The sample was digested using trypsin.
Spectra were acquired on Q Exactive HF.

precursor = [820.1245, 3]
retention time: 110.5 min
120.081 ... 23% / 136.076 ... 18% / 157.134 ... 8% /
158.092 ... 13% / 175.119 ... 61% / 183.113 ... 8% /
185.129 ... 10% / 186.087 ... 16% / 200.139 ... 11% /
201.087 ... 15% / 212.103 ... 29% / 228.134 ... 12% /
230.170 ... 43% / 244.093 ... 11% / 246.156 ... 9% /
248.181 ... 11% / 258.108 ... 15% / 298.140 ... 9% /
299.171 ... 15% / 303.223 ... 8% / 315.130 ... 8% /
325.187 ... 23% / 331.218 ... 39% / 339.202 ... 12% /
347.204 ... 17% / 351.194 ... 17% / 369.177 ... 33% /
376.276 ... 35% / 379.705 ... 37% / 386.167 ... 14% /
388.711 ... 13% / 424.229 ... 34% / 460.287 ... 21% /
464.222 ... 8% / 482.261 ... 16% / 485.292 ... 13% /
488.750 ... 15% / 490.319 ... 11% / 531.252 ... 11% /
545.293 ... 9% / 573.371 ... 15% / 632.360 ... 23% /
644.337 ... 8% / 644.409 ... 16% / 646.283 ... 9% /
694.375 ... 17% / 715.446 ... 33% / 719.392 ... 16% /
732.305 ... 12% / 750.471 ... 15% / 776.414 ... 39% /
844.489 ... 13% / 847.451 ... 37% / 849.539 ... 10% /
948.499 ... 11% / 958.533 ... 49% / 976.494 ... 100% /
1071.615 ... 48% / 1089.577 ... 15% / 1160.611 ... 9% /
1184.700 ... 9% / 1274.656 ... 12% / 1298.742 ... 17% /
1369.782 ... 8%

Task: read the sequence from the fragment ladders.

The precursor's neutral mass is 2457.352 Da, given m/z 820.1245 and charge 3+.

For the y series, read from the C-terminus and start from water plus a proton (19.018):
y1 175.119: +156.101 = R
y2 246.156: +71.037 = A
y3 347.204: +101.048 = T
y4 460.287: +113.083 = L/I
y5 573.371: +113.084 = L/I
y6 644.409: +71.038 = A
y7 715.446: +71.037 = A
y8 844.489: +129.043 = E
y9 958.533: +114.044 = N
y10 1071.615: +113.082 = L/I
y11 1184.700: +113.085 = L/I
y12 1298.742: +114.042 = N
y13 1369.782: +71.040 = A
Delta mass, final y ion to intact peptide (MH+): 1088.58 = an unread stretch

With a proton (1.007) as the starting point, the b ladder from the N-terminus reads:
b1 331.218: +330.211 = T with the terminal +229.16
b3 485.292: +154.074 = a gap, perhaps G + P
b4 632.360: +147.068 = F
b5 719.392: +87.032 = S
b6 776.414: +57.022 = G
b7 847.451: +71.037 = A
b8 976.494: +129.043 = E
b9 1089.577: +113.083 = L/I
b10 1160.611: +71.034 = A
b11 1274.656: +114.045 = N

What the steps support is [TMT6plex]-T[gap 154.074]FSGAELANLLNEAALLTAR; they leave the rest open. L stands for leucine or isoleucine, which have the same mass.

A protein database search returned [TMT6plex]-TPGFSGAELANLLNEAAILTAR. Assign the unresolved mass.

154.074 = PG (calculated 154.074)
Its calculated mass is 2457.343 Da, and the precursor gives 2457.352.

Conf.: confident
Assigned peaks: 120.081: Imm-F; 157.134: internal-LA-CO; 158.092: y1-NH3; 175.119: y1; 185.129: internal-LA; 186.087: internal-AN; 200.139: internal-NL-CO; 201.087: internal-AE; 228.134: internal-NL; 230.170: cleaved tag; 244.093: internal-NE; 246.156: y2; 258.108: internal-GAE; 299.171: internal-LAN; 303.223: a1; 315.130: internal-NEA; 331.218: b1; 347.204: y3; 386.167: internal-NEAA; 460.287: y4; 485.292: b3; 573.371: y5; 632.360: b4; 644.409: y6; 715.446: y7; 719.392: b5; 776.414: b6; 844.489: y8; 847.451: b7; 948.499: a8; 958.533: y9; 976.494: b8; 1071.615: y10; 1089.577: b9; 1160.611: b10; 1184.700: y11; 1274.656: b11; 1298.742: y12; 1369.782: y13